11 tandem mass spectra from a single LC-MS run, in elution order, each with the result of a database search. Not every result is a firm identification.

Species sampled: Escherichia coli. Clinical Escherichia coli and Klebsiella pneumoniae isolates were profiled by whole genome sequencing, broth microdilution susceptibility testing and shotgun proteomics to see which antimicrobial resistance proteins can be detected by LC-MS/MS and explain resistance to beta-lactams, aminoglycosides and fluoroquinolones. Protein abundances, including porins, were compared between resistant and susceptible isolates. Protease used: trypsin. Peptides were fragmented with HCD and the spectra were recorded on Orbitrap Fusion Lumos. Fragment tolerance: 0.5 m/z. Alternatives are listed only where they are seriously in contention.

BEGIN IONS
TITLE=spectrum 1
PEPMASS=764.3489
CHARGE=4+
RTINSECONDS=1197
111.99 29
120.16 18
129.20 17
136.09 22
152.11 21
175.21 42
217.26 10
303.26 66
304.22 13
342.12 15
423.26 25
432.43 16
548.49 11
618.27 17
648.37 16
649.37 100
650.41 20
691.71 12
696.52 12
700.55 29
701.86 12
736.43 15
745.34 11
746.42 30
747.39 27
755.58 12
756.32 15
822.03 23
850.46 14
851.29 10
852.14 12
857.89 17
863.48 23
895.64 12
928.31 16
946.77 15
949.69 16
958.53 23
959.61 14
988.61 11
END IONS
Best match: TN[Deamidated]GPLNEQLHERHDASDFETNTEDKR - 90%
Formula: C125H192N40O50; Theoretical neutral mass: 3053.3711 Da; Precursor neutral mass: 3053.366 Da; Stretches of unproven order: T1-N2, G3-P4, L5-D14, A15-D17, F18-E19, T20-N21, T22-D24
Peak identities: imm. F at 120.16, y2^2 at 152.11, y1 at 175.21, b2 at 217.26, y2 at 303.26, y7^2 at 432.43, b14^3 at 548.49, y5 at 648.37, y6-NH3 at 745.34, b13-H2O^2 or y13-H2O^2 at 755.58, b14^2 at 822.03, b15^2 or y21^3 at 857.89, y7 at 863.48, y22^3 at 895.64, b17-H2O^2 at 949.69, b17^2 at 958.53

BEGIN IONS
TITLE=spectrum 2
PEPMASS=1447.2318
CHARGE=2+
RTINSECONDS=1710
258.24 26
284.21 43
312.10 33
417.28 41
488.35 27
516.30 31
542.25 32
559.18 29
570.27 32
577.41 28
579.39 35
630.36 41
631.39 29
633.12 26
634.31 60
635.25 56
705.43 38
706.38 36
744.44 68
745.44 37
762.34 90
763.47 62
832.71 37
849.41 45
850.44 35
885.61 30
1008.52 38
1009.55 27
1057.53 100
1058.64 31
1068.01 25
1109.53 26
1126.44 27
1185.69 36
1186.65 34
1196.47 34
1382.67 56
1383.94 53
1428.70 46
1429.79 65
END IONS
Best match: RMEAAGKPTDKPNLVC[Carbamidomethyl]GPVQIC[Carbamidomethyl]WHK at M+1 - 90%
Formula: C125H202N38O35S3; Theoretical neutral mass: 2891.4357 Da; Precursor neutral mass: 2892.449 Da (M+1 peak); Stretches of unproven order: R1-E3, G6-K7, P8-D10, P12-I21, C22-W23, H24-K25
Peak identities: y2 at 284.21, b3 at 417.28, b4 at 488.35, b5-NH3 at 542.25, b5 at 559.18, y4 at 630.36, b12-H2O^2 at 633.12, b7 at 744.44, b7 iso1 at 745.44, b10 at 1057.53, b10 iso1 at 1058.64, b11 at 1185.69, b11 iso1 at 1186.65

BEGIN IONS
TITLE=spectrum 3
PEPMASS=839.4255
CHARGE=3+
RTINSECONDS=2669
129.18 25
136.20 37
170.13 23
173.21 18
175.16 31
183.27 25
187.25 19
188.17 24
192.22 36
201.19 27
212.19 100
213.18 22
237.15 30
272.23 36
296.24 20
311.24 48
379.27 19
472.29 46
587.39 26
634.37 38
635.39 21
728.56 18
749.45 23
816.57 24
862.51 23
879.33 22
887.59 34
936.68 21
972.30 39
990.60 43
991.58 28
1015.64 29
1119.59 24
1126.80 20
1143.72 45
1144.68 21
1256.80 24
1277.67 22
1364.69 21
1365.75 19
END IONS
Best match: VIMVDHEGNKVDGDQIMYIIAR - 35%; alternatively something else - 65%
Precursor neutral mass: 2515.255 Da
Peak identities: imm. Y at 136.20, y1 at 175.16, y4^2 at 237.15, y4 at 472.29, y6-NH3 at 749.45, y7-NH3 at 862.51, y7 at 879.33, y8-NH3 at 990.60, y8-NH3 iso1 at 991.58, y20-H2O^2 at 1143.72, y11-NH3 at 1277.67

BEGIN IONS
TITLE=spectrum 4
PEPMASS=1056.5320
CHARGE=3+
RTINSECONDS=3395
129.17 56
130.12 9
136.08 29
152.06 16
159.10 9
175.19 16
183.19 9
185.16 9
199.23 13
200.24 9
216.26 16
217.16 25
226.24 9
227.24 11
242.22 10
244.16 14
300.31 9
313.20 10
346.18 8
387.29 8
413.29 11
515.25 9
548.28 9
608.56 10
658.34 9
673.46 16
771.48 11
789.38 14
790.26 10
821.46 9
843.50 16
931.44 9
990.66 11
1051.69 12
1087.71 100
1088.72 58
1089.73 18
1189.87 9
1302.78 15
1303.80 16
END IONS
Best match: SEESDKIAALDAGADDYLSKPFGIGELQAR at M+1 - 90%
Formula: C137H216N36O50; Theoretical neutral mass: 3165.5466 Da; Precursor neutral mass: 3166.574 Da (M+1 peak); Stretches of unproven order: S1-E2, S4-D5, K6-I7, L10-L18, G23-I24, G25-E26, L27-A29
Peak identities: imm. Y at 136.08, y1 at 175.19, b2-H2O at 199.23, b2 at 217.16, y4^2 at 244.16, b3 at 346.18, b5 at 548.28, y11^2 at 608.56, b6-H2O at 658.34, y6 at 673.46, b7-H2O at 771.48, b7 at 789.38, y8 at 843.50, b9 at 931.44, y9 at 990.66, y10 at 1087.71, y10 iso1 at 1088.72, y23^2 at 1189.87, y12 at 1302.78

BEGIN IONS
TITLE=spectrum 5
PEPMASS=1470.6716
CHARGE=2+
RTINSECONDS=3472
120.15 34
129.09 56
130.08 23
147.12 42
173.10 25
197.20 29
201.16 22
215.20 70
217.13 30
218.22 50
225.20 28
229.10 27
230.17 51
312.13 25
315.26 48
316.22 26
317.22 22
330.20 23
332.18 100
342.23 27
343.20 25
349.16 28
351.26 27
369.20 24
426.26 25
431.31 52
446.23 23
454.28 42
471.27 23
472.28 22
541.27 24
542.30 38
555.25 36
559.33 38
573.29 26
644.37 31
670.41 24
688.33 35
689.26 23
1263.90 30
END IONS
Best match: EIGN[Deamidated]GFSELNDAEDQAERFQEQVNAK at M+1 - 55%; alternatively EIGNGFSELN[Deamidated]DAEDQAERFQEQVNAK at M+1 - 25%; alternatively EIGNGFSELNDAEDQ[Deamidated]AERFQEQVNAK at M+1 - 5%; alternatively something else - 15%
Precursor neutral mass: 2939.329 Da (M+1 peak)
Peak identities, assuming the first: imm. F at 120.15, y1-H2O at 129.09, y1 at 147.12, y2-NH3 at 201.16, a2 at 215.20, y2 at 218.22, b2-H2O at 225.20, y3 at 332.18, y4 at 431.31, b5-H2O at 454.28, y5-H2O at 541.27, y5-NH3 at 542.30, y5 at 559.33, y6-H2O at 670.41, y6 at 688.33

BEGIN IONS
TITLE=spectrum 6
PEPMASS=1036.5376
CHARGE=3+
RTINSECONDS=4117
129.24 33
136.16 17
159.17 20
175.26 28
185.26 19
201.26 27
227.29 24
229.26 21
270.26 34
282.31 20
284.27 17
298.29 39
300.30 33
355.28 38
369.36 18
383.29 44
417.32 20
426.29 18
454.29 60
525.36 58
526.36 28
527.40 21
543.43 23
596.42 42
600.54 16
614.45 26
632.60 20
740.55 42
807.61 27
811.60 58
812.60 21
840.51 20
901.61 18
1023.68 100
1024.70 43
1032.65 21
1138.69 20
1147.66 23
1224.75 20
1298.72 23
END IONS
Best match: [Delta:H(2)C(2)]-AGDIAAAIGLKDVTTGDTLC[Carbamidomethyl]DPDAPIILER - 40%; alternatively something else - 60%
Precursor neutral mass: 3106.591 Da
Peak identities: y1 at 175.26, b3 at 270.26, a4 or b8^2 at 355.28, b4 at 383.29, y3 at 417.32, a5 at 426.29, b5 at 454.29, b6 at 525.36, b7 at 596.42, y6 at 740.55, y7 at 811.60, y7 iso1 at 812.60, y9 at 1023.68, y9 iso1 at 1024.70, y10 at 1138.69, y11 at 1298.72

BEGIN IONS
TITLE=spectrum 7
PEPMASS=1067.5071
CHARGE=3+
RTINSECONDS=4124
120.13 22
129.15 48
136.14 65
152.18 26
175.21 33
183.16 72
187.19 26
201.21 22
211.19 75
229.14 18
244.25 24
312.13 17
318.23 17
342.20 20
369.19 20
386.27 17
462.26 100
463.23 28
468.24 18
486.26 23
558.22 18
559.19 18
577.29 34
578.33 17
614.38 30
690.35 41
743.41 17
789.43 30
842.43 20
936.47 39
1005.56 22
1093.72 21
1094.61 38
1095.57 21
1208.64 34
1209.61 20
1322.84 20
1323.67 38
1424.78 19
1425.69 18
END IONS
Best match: DIKEQEVYMGEIPLMTDNGTFVIN[Deamidated]GTER - 90%
Formula: C138H218N34O49S2; Theoretical neutral mass: 3199.5053 Da; Precursor neutral mass: 3199.499 Da; Stretches of unproven order: D1-I2, K3-E4, M9-M15, G19-T20, G25-E27
Peak identities: imm. F at 120.13, imm. Y at 136.14, y1 at 175.21, a2 at 201.21, b2-H2O at 211.19, b2 at 229.14, y4 at 462.26, y4 iso1 at 463.23, b4-H2O at 468.24, b4 at 486.26, y5 at 577.29, y5 iso1 at 578.33, b5 at 614.38, y6 at 690.35, b6 at 743.41, y7 at 789.43, b7 at 842.43, y8 at 936.47, b8 at 1005.56, y10 at 1094.61, y10 iso1 at 1095.57, y11 at 1208.64, y11 iso1 at 1209.61, y12 at 1323.67, y13 at 1424.78, y13 iso1 at 1425.69

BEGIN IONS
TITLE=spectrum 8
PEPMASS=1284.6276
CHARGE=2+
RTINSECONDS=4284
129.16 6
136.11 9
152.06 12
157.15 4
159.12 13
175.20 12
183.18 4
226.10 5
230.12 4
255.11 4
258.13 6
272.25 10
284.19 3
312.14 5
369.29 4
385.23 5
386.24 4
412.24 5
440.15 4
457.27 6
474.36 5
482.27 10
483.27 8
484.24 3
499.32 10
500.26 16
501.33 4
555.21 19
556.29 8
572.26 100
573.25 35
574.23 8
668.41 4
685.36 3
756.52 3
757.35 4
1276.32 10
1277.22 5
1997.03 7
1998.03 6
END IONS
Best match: RDNADPSGLGNTLGWAWAWPLN[Deamidated]R - 35%; alternatively RDNADPSGLGN[Deamidated]TLGWAWAWPLNR - 15%; alternatively RDNADPSGLGNTLGWAWAWPLNR at M+1 - 10%; alternatively something else - 40%
Precursor neutral mass: 2567.241 Da
Peak identities, assuming the first: a1 at 129.16, y1-H2O at 157.15, imm. W at 159.12, y1 at 175.20, b2-NH3 at 255.11, b2 at 272.25, b3-NH3 at 369.29, y3-H2O at 385.23, b4-NH3 at 440.15, b4 at 457.27, y4-H2O at 482.27, y4 at 500.26, y4 iso1 at 501.33, b5-NH3 at 555.21, b5-NH3 iso1 at 556.29, b5 at 572.26, b5 iso1 at 573.25, y5-H2O at 668.41, b7 at 756.52, y6 at 757.35, y18 at 1997.03, y18 iso1 at 1998.03

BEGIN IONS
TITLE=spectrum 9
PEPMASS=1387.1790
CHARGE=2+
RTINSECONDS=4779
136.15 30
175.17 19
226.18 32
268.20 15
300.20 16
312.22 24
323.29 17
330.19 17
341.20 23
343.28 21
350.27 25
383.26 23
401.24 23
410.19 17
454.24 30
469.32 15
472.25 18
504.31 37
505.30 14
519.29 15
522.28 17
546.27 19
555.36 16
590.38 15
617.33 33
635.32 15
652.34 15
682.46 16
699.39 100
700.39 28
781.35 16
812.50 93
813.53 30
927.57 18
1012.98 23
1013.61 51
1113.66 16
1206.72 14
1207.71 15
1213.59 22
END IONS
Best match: ATIDAYIPPQSLEEMWDIPGLQER at M+1 - 75%; alternatively ATIDAYIPPQ[Deamidated]SLEEMWDIPGLQER - 10%; alternatively something else - 15%
Precursor neutral mass: 2772.343 Da (M+1 peak)
Peak identities, assuming the first: imm. Y at 136.15, y1 at 175.17, b3-H2O at 268.20, b4-H2O at 383.26, b4 at 401.24, b5-H2O at 454.24, b5 at 472.25, b6-H2O at 617.33, b6 at 635.32, y6-NH3 at 682.46, y6 at 699.39, y6 iso1 at 700.39, y7 at 812.50, y7 iso1 at 813.53, y8 at 927.57, y17^2 at 1012.98, y9 at 1113.66

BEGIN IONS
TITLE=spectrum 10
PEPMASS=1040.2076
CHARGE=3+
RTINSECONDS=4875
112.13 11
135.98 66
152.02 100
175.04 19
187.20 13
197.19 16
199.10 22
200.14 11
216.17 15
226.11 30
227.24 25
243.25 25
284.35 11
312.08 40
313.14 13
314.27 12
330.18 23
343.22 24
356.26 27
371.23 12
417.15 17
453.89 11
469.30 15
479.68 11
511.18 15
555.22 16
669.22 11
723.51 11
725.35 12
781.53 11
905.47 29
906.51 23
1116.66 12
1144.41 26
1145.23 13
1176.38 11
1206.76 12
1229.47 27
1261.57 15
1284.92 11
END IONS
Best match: LLELQGIAN[Deamidated]TTLEM[Oxidation]VAERVDYPLDELR - 60%; alternatively LLELQGIANTTLEM[Oxidation]VAERVDYPLDELR at M+1 - 25%; alternatively something else - 15%
The 1 Da shift has two readings: isotope or deamidation.
Precursor neutral mass: 3117.601 Da
Peak identities, assuming the first: imm. Y at 135.98, y1 at 175.04, a2 at 199.10, b3 at 356.26, y3 at 417.15, b4 at 469.30, y6-NH3 at 725.35, y7 at 905.47, y20^2 at 1176.38, y22^2 at 1261.57

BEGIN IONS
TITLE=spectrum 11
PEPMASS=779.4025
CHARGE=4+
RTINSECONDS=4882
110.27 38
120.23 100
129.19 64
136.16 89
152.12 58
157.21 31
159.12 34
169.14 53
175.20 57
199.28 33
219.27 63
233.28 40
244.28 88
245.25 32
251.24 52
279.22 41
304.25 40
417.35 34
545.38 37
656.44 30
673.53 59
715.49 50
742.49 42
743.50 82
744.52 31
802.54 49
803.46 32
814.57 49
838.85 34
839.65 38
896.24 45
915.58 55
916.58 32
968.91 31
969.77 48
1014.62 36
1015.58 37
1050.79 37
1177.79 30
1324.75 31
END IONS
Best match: VFNFDHVEVAANPVHLFYVLEQQIER at M+1 - 85%; alternatively something else - 15%
Formula: C145H213N37O40; Theoretical neutral mass: 3112.5771 Da; Precursor neutral mass: 3113.581 Da (M+1 peak); Stretches of unproven order: V1-H15
Peak identities: imm. H at 110.27, imm. F at 120.23, imm. Y at 136.16, y1-H2O at 157.21, y1 at 175.20, a2 at 219.27, y2 at 304.25, y3 at 417.35, y4 at 545.38, y5 at 673.53, y6 at 802.54, y6 iso1 at 803.46, b21^3 at 814.57, b15^2 at 838.85, y7 at 915.58, y7 iso1 at 916.58, b17^2 at 968.91, y8 at 1014.62, b18^2 at 1050.79, y9 or y20^2 at 1177.79, y10 at 1324.75